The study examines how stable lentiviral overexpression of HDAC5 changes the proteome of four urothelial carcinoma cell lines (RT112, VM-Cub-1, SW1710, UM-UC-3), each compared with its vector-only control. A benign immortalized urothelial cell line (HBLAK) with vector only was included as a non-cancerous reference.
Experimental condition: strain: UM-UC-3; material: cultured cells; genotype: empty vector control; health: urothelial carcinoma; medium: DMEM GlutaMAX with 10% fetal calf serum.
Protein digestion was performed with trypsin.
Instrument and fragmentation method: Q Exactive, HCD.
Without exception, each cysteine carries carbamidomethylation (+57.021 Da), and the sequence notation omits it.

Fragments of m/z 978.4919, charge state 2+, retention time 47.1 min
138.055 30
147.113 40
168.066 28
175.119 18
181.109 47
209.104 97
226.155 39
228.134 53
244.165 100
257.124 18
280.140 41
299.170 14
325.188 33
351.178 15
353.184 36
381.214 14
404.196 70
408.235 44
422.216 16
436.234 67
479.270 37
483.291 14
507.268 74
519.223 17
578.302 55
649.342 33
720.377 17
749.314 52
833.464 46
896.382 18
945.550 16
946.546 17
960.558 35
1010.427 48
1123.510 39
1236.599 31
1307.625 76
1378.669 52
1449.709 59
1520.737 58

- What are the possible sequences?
  VQAHAAAALINFTEDCPK (0.99)

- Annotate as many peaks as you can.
  147.113 y1
244.165 y2
404.196 y3
519.223 y4
749.314 y6
896.382 y7
1010.427 y8
1123.510 y9
1236.599 y10
1307.625 y11
1378.669 y12
1449.709 y13
1520.737 y14
228.134 b2
299.170 b3
436.234 b4
507.268 b5
578.302 b6
649.342 b7
720.377 b8
833.464 b9
946.546 b10
226.155 y2-H2O
408.235 b9-H2O^2
479.270 a5
181.109 int AH-CO
209.104 int AH
280.140 int AHA
351.178 int AHAA

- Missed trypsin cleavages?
  No missed sites.

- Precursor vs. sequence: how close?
  Taking 978.4858 as the calculated m/z, the error equals +6.2 ppm.